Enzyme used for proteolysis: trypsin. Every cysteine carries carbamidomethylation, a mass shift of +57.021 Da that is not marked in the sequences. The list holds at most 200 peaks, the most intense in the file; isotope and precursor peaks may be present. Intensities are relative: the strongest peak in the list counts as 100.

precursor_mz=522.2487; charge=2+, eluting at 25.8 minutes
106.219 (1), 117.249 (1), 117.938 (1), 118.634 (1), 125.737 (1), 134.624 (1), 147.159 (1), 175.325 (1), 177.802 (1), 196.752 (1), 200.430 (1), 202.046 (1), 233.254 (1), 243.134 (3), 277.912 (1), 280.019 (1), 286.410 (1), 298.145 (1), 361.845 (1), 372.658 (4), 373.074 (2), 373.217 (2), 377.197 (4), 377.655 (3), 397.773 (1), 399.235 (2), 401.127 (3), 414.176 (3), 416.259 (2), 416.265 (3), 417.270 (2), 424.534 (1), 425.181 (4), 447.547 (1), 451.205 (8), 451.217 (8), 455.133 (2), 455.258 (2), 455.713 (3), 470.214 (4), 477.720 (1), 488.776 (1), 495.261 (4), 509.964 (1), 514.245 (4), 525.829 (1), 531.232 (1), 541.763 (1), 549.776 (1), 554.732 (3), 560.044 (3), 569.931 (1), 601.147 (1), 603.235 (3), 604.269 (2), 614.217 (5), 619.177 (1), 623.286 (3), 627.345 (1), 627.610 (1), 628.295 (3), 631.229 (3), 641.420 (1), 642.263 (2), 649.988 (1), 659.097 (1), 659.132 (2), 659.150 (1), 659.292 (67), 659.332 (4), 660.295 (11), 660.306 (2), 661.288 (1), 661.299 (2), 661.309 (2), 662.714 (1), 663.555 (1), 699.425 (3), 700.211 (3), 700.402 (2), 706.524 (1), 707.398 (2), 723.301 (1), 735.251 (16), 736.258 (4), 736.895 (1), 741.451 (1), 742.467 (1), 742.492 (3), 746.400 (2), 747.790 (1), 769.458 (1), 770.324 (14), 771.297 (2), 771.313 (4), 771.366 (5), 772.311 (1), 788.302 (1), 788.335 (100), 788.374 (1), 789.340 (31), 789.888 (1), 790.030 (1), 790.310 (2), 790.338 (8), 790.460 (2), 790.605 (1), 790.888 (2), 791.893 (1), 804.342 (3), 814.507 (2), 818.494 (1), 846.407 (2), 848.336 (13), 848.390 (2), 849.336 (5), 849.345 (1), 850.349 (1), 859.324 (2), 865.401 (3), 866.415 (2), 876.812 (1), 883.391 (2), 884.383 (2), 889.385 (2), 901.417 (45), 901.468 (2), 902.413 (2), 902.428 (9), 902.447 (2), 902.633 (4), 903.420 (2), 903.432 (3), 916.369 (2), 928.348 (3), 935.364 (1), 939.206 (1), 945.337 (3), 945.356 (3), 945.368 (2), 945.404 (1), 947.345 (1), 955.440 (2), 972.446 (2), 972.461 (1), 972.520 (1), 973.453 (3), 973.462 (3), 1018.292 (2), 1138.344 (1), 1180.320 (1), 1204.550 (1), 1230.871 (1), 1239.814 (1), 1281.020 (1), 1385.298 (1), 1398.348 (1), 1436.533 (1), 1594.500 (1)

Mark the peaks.
int IE (243.134) | y3-NH3 (399.235) | y3 (416.265) | y6^2+ (451.217) | y7-H2O^2+ (477.720) | y4-NH3 (642.263) | y4 (659.292) | y4 isotope (660.295) | y4 2nd isotope (661.299) | y5-H2O (770.324) | y5-NH3 (771.313) | y5-NH3 isotope (772.311) | y5 (788.335) | y5 isotope (789.340) | y6-H2O (883.391) | y6-NH3 (884.383) | y6 (901.417) | y6 isotope (902.413) | y6 isotope (902.428) | y7-NH3 (955.440) | y7 (972.446)

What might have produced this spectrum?
  AAIEY[Phospho]QLR 99%

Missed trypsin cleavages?
None were missed.

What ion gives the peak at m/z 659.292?
Peak m/z 659.292 -> y4: the last 4 residues (YQLR), charge 1+.

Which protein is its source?
Intraflagellar transport protein 70B (IFT70B, Q8N4P2), residues 258 to 265; number of other genes with the same peptide: 1.